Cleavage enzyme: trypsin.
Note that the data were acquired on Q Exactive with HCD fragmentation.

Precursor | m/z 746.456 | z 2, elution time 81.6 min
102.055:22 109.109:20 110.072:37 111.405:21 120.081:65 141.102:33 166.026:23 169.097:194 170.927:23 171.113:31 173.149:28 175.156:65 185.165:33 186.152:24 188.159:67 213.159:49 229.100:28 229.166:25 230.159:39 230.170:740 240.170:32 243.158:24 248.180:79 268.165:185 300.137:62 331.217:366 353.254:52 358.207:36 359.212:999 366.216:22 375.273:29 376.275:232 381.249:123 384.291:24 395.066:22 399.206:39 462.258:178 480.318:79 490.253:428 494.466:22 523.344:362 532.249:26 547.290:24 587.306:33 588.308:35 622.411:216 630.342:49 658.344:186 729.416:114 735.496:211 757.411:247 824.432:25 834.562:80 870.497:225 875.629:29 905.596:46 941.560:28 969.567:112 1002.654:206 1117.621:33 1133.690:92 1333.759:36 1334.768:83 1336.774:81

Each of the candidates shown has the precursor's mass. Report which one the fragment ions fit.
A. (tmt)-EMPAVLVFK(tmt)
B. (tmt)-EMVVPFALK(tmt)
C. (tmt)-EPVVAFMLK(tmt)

Option: A; peptide: (tmt)-EMPAVLVFK(tmt). For the b and y ions, the match counts are 15 for A, 5 for B and 3 for C.

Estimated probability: 99%
Peaks accounted for: 376.275 is y1+ | 523.344 is y2+ | 622.411 is y3+ | 735.496 is y4+ | 834.562 is y5+ | 905.596 is y6+ | 1002.654 is y7+ | 1133.690 is y8+ | 359.212 is b1+ | 490.253 is b2+ | 587.306 is b3+ | 658.344 is b4+ | 757.411 is b5+ | 870.497 is b6+ | 969.567 is b7+ | 331.217 is a1+ | 462.258 is a2+ | 729.416 is a5+ | 141.102 is internal PA-CO | 169.097 is internal PA | 171.113 is internal AV | 185.165 is internal VL-CO | 213.159 is internal VL | 229.100 is internal MP | 268.165 is internal PAV | 300.137 is internal MPA | 381.249 is internal PAVL | 399.206 is internal MPAV | 480.318 is internal PAVLV | 102.055 is immonium E | 120.081 is immonium F | 230.170 is intact tag